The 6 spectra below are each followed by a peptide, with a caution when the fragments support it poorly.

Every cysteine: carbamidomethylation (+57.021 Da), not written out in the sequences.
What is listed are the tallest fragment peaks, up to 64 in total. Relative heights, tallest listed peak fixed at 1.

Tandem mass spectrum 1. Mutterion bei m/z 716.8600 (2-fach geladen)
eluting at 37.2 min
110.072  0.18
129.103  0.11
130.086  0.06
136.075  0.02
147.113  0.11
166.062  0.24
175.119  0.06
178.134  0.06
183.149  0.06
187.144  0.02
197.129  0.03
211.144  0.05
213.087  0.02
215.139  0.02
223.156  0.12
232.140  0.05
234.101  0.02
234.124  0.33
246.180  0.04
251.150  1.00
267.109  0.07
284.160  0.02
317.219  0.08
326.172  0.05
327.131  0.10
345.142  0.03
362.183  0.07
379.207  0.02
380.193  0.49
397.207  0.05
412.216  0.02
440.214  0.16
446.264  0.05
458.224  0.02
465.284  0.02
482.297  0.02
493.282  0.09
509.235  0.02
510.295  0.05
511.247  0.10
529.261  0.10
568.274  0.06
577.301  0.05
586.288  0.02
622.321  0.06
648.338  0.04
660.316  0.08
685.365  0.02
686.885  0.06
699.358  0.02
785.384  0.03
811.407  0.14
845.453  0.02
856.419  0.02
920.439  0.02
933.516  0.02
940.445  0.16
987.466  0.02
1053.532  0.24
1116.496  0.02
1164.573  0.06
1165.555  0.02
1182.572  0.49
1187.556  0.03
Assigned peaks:
y1: 147.11
y2: 246.18
y3: 317.22
y4: 446.26
y5: 577.30
y6: 648.34
y7: 811.41
y8: 940.45
y9: 1053.53
y10: 1182.57
y11(2+): 660.32
b2: 251.15
b3: 380.19
b4: 493.28
b5: 622.32
b6: 785.38
b7: 856.42
b8: 987.47
b9: 1116.50
b10: 1187.56
y1-18: 129.10
y1-17: 130.09
y10-18: 1164.57
y10-17: 1165.56
b3-18: 362.18
a2: 223.16
a4: 465.28
internal HQ[Deamidated]: 267.11
internal HQ[Deamidated]IE: 509.24
imm(H): 110.07
imm(Y): 136.08
Sequence: IHQ[Deamidated]IEYAMEAVK
Conf.: 0.99
Precursor mass error: -0.9 ppm
Cleavages seen: 11 of 11
Taxon: Homo sapiens
Residues the ladder does not order: none

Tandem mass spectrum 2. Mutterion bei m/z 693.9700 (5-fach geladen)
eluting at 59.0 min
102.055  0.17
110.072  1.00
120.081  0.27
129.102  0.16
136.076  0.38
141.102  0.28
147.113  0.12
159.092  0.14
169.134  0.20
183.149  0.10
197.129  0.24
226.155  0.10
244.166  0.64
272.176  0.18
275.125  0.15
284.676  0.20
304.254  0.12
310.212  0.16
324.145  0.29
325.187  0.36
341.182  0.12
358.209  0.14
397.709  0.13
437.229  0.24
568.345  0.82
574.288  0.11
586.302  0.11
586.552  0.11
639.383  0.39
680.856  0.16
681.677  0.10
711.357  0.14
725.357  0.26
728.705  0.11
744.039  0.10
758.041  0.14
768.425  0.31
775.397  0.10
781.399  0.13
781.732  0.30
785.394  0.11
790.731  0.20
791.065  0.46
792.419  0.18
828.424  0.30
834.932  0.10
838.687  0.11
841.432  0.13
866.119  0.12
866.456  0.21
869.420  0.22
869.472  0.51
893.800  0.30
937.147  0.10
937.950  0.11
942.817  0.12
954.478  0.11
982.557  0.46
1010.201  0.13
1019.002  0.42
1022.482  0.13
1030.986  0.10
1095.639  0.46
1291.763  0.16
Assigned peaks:
y1: 147.11
y2: 244.17
y3: 358.21
y5: 568.35
y5(2+): 284.68
y6: 639.38
y7: 768.43
y8: 869.47
y9: 982.56
y10: 1095.64
y26(3+): 1010.20
b3: 437.23
b4: 574.29
b19(3+): 790.73
b20(3+): 828.42
b21(3+): 866.12
b23(3+): 942.82
y1-18: 129.10
y2-18: 226.16
y3-17: 341.18
a2: 272.18
internal HH: 275.13
internal WH: 324.15
internal PLN: 325.19
imm(E): 102.06
imm(H): 110.07
imm(F): 120.08
imm(Y): 136.08
imm(W): 159.09
b19(3+) isotope: 791.07
b21(3+) isotope: 866.46
Sequence: IWHHTFYNELRVAPEEHPILLTEAPLNPK with an M+1 precursor
Conf.: 0.65
Also possible: IWHHTFYN[Deamidated]ELRVAPEEHPILLTEAPLNPK (0.20)

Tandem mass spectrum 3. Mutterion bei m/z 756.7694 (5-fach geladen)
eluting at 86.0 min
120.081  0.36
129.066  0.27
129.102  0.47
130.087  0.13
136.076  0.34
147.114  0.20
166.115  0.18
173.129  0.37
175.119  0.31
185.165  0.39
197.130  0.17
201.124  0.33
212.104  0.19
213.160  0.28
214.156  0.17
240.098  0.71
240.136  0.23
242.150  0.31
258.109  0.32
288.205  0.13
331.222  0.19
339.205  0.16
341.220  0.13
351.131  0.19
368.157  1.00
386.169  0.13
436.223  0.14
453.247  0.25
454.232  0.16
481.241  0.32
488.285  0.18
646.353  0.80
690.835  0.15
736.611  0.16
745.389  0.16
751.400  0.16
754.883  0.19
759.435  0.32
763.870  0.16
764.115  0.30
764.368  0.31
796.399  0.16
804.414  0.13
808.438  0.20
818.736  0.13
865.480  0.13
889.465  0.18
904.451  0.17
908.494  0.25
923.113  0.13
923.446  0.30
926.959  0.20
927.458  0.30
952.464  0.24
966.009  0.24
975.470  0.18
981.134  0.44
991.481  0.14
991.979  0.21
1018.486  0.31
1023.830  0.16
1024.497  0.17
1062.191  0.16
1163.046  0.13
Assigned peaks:
y1: 175.12
y2: 331.22
y2(2+): 166.12
y11(2+): 690.84
y12(2+): 754.88
y13(2+): 804.41
y15(2+): 926.96
y16(2+): 991.48
y19(2+): 1163.05
y24(3+): 923.11
y26(3+): 981.13
y27(3+): 1023.83
b2: 258.11
b3: 386.17
b2-18: 240.10
b3-18: 368.16
b4-18: 481.24
b8-18: 908.49
internal QIV: 341.22
imm(Y): 136.08
y24(3+) isotope: 923.45
y15(2+) isotope: 927.46
y16(2+) isotope: 991.98
Sequence: EQQIVIQSSGGLSKDDIENMVKNAEKYAEEDRR
Conf.: 0.90
Precursor mass error: -8.6 ppm
Cleavages seen: 13 of 32
Taxon: Homo sapiens
Residues the ladder does not order: E1-Q2, I4-I6, G10-K14, D15-I17, N19-M20, N23-D31

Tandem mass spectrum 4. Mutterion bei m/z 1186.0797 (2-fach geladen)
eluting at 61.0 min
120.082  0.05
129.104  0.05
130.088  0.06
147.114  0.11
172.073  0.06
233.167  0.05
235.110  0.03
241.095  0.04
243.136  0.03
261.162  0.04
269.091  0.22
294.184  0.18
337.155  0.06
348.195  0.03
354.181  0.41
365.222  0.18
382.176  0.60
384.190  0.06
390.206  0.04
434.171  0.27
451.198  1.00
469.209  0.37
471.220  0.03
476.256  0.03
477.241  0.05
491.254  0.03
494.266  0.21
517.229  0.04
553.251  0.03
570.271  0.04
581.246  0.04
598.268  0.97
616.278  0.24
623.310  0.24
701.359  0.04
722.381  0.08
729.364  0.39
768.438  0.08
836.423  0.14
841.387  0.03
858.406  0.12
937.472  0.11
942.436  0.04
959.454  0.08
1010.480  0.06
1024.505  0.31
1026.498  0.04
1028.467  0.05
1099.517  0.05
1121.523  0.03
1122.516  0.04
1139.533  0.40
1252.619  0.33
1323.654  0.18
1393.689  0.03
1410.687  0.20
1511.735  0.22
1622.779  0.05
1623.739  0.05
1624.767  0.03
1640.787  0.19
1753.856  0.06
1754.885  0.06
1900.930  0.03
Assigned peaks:
y1: 147.11
y2: 294.18
y3: 365.22
y4: 494.27
y5: 623.31
y6: 722.38
y7: 836.42
y8: 937.47
y9: 1024.51
y10: 1139.53
y10(2+): 570.27
y11: 1252.62
y12: 1323.65
y13: 1410.69
y14: 1511.74
y15: 1640.79
y16: 1753.86
y17: 1900.93
b3: 384.19
b4: 471.22
y1-18: 129.10
y1-17: 130.09
y3-17: 348.20
y4-18: 476.26
y4-17: 477.24
y10-18: 1121.52
y10-17: 1122.52
y15-18: 1622.78
internal FI-28: 233.17
internal SF: 235.11
internal IE: 243.14
internal FI: 261.16
internal FIE: 390.21
internal FIET: 491.25
imm(F): 120.08
Sequence: [Acetyl]-NNLSFIETSALDSTNVEEAFK
Conf.: 0.99
Precursor mass error: +9.3 ppm
Cleavages seen: 18 of 20
Taxon: Homo sapiens
Residues the ladder does not order: N1-L3

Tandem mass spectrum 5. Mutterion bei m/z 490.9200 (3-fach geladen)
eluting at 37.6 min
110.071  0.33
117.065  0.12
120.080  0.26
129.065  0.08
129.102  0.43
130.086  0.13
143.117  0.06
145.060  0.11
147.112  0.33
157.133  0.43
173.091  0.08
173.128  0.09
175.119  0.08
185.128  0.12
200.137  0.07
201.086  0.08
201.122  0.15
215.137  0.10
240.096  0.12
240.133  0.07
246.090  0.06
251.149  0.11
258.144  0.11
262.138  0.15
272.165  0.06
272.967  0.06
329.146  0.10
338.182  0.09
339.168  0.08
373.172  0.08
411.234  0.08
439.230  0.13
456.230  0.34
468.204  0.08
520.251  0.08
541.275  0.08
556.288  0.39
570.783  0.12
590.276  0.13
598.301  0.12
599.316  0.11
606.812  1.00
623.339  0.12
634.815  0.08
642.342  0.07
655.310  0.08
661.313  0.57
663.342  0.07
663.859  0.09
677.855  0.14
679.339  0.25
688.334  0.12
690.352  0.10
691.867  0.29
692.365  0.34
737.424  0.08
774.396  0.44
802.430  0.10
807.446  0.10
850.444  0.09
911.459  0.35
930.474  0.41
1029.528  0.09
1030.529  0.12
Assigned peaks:
y1: 147.11
y2: 262.14
y5: 590.28
y6: 661.31
y7: 774.40
y8: 911.46
y8(2+): 456.23
y10(2+): 556.29
y11(2+): 606.81
y13(2+): 691.87
b2: 145.06
b3: 258.14
y1-18: 129.10
y1-17: 130.09
y3-18: 373.17
y11-17(2+): 598.30
b3-18: 240.13
a2: 117.07
internal LA-28: 157.13
internal SL-28: 173.13
internal LA: 185.13
internal SL: 201.12
internal LT: 215.14
internal LH: 251.15
internal AQE: 329.15
internal SLH: 338.18
internal TSLH: 439.23
imm(H): 110.07
y13(2+) isotope: 692.37
Sequence: SGLTSLHLAAQEDK with an M+1 precursor
Conf.: 0.90
Cleavages seen: 10 of 13
Taxon: Homo sapiens
Residues the ladder does not order: S5-L6, A10-E12

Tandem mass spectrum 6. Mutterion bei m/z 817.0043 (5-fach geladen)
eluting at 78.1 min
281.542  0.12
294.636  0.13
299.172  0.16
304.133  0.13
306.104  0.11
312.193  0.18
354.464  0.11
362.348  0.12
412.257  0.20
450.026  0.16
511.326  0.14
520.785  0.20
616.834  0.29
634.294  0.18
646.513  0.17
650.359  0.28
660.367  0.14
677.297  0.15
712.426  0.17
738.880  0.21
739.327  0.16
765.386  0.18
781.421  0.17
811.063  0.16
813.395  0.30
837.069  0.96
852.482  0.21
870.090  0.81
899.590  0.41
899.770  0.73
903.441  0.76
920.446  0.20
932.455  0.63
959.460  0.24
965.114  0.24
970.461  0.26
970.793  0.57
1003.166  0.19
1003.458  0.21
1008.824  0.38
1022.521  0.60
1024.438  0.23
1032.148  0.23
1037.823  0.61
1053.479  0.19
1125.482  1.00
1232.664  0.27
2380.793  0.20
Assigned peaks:
y5: 650.36
y6: 765.39
y8: 1022.52
y10: 1232.66
y10(2+): 616.83
y23(3+): 903.44
y24(3+): 932.46
y25(3+): 970.46
b3: 312.19
b7: 712.43
b9-18: 852.48
prec-18(5+): 813.40
internal GLQ: 299.17
y25(3+) isotope: 970.79
Sequence: TPLLSSLSATSNNSTVACIDRN[Deamidated]GLQSCPIKEDSFLQR
Conf.: 0.55
Also possible: TPLLSSLSATSN[Deamidated]NSTVACIDRNGLQSCPIKEDSFLQR (0.10); TPLLSSLSATSNN[Deamidated]STVACIDRNGLQSCPIKEDSFLQR (0.10); TPLLSSLSATSNNSTVACIDRNGLQ[Deamidated]SCPIKEDSFLQR (0.05)
Taxon: Homo sapiens

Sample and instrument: The sample was prepared from Homo sapiens. Cleaved with trypsin. Fragment ions were generated by HCD.